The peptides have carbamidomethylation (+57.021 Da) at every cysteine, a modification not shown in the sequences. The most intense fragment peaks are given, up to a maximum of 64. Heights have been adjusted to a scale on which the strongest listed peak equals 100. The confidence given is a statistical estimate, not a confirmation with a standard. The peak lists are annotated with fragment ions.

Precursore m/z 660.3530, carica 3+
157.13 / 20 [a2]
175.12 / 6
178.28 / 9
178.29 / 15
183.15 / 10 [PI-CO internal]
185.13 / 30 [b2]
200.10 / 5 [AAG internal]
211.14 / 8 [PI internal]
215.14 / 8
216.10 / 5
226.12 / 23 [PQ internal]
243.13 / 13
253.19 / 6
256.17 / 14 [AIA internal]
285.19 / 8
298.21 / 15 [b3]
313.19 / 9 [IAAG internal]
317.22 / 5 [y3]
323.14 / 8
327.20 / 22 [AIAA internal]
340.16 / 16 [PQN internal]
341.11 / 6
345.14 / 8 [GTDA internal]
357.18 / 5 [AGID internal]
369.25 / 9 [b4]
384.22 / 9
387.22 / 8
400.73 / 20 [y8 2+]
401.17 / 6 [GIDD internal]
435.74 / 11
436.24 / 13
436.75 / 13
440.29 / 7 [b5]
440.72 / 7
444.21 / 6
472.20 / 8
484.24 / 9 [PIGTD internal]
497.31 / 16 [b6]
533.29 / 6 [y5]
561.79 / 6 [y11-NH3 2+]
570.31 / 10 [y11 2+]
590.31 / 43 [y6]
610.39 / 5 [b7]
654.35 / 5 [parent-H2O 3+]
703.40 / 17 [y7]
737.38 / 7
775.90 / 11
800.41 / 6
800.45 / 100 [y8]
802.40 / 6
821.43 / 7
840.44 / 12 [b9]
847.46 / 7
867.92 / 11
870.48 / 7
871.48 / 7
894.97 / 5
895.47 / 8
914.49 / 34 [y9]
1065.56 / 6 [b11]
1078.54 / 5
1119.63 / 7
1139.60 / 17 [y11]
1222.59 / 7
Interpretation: IAIAAGIDDPQNPIGTDAVK (confidence 99%)
PTMs: none
Elemental formula: C86H143N23O30
Explained intensity: 67%
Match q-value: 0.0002
Protein: PEP-dependent dihydroxyacetone kinase, phosphoryl donor subunit DhaM (dhaM, P37349)
Residues whose order the peaks leave open: I1-A2, P10-Q11, T16-D17, A18-K20

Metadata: Taxonomy: Escherichia coli. Recorded for this sample: run type: fraction series; strain: K12; material: affinity pull-down eluate from cell lysate; genotype: SPA-tagged nusG; treatment: anti-FLAG pull-down, bait NusG; extract: sulfo-SDA crosslinked tryptic peptides, peptide size exclusion fraction; fraction: SEC fraction 08. Proteins were cut into peptides with trypsin. The spectra were recorded on Orbitrap Fusion Lumos.